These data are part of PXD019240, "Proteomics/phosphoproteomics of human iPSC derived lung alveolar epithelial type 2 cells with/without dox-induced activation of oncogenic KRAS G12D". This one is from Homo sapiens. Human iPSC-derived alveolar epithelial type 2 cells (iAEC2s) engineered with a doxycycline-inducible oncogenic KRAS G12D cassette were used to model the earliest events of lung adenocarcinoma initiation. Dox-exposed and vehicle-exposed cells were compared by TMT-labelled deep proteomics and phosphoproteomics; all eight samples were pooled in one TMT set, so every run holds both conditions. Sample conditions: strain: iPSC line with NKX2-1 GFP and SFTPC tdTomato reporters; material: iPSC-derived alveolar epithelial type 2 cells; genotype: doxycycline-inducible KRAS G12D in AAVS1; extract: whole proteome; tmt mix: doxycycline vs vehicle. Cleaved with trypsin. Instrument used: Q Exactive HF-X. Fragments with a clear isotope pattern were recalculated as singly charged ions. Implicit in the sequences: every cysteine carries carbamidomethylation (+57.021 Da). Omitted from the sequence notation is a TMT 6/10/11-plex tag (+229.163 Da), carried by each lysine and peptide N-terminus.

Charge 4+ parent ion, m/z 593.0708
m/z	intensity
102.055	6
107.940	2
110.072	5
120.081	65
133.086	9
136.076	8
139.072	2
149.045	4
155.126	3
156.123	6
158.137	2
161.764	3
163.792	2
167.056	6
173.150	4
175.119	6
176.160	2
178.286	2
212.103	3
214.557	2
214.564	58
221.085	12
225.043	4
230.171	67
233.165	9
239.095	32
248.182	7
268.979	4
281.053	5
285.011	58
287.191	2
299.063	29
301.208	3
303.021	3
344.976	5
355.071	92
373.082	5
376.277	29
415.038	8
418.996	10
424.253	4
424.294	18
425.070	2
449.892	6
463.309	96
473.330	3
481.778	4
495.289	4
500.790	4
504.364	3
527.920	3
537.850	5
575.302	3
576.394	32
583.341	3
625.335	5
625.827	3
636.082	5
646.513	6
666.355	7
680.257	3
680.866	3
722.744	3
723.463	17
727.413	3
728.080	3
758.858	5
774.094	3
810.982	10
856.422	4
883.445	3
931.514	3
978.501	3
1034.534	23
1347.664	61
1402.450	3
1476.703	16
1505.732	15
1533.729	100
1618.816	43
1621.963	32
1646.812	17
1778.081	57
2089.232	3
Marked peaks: y1 376.277 | y2 463.309 | y3 576.394 | y4 723.463 | b1 287.191 | b2 424.253 | b3 495.289 | b5 666.355 | b8 1034.534 | b11 1347.664 | b11^3 449.892 | b12 1476.703 | b13 1533.729 | b14 1646.812 | b13-NH3^2 758.858 | a13 1505.732 | a14 1618.816 | immonium E 102.055 | immonium H 110.072 | immonium F 120.081 | cleaved tag 230.171
Interpretation: GHAGNPRDPTDEGIFISK (almost certain, 99%)
Theoretical neutral mass: 2368.2541 Da; Share of listed intensity explained: 50%; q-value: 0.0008; Protein match: Protein scribble homolog (SCRIB, Q14160); Species: Homo sapiens; Measured neutral mass: 2368.254 Da